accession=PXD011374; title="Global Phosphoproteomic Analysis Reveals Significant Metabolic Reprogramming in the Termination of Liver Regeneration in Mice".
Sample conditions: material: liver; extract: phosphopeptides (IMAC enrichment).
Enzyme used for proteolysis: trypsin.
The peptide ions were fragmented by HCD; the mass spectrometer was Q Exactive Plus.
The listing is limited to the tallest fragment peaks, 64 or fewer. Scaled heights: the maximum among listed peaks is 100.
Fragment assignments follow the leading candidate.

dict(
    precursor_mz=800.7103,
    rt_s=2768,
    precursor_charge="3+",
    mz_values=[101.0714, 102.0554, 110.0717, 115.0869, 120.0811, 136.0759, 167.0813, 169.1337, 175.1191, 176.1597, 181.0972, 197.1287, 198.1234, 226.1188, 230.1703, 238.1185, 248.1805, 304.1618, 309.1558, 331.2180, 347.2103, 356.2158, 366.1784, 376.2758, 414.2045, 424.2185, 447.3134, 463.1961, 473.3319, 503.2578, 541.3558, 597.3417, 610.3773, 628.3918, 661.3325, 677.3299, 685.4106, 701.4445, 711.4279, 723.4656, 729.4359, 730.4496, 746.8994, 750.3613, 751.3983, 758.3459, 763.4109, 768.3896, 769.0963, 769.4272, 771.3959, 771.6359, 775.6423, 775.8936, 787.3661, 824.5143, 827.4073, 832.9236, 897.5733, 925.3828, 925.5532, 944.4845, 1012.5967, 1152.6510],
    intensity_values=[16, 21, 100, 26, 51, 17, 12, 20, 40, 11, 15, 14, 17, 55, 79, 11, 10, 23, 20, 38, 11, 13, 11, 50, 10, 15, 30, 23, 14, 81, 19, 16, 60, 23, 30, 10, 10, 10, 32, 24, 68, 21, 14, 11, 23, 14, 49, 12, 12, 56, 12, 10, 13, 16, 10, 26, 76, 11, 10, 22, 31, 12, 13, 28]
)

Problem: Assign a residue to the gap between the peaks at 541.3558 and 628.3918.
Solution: A gap of 87.0360 fits serine (S), residue mass 87.0320.

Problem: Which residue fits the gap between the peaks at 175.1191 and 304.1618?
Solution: For a gap of 129.0427, the match is glutamate (E), with residue mass 129.0426.

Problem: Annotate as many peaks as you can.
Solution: [(175.12, "y1 +R"), (304.16, "y2 +E"), (661.33, "y5 +PM(+15.99)I"), (925.38, "y7 +PS(+79.97)"), (463.20, "y7^2"), (331.22, "b1 +(+229.16)-T"), (541.36, "b3 +PI"), (628.39, "b4 +S"), (729.44, "b5 +T"), (925.55, "b7 +PV"), (1012.60, "b8 +S"), (827.41, "y7-H3PO4"), (414.20, "y7-H3PO4^2"), (787.37, "y14-H3PO4^2"), (610.38, "b4-H2O"), (711.43, "b5-H2O"), (1152.65, "b10-H3PO4"), (701.44, "a5"), (101.07, "immonium Q"), (102.06, "immonium E"), (230.17, "tag ion")]

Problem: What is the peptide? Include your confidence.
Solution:
1. (+229.16)-TPISTPVSGT(+79.97)PQPS(+79.97)PM(+15.99)IER 90%
2. (+229.16)-TPISTPVS(+79.97)GTPQPS(+79.97)PM(+15.99)IER 5%
The peaks do not settle the modification site.

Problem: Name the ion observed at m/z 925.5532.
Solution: m/z 925.5532, ion b7, the first 7 residues (TPISTPV), charge 1+.

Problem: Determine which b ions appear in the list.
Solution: b1, b3, b4, b5, b7 and b8.

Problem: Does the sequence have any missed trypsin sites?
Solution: Count: 0.

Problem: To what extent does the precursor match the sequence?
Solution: The m/z should be 800.7089 in theory, so the error is +1.8 ppm.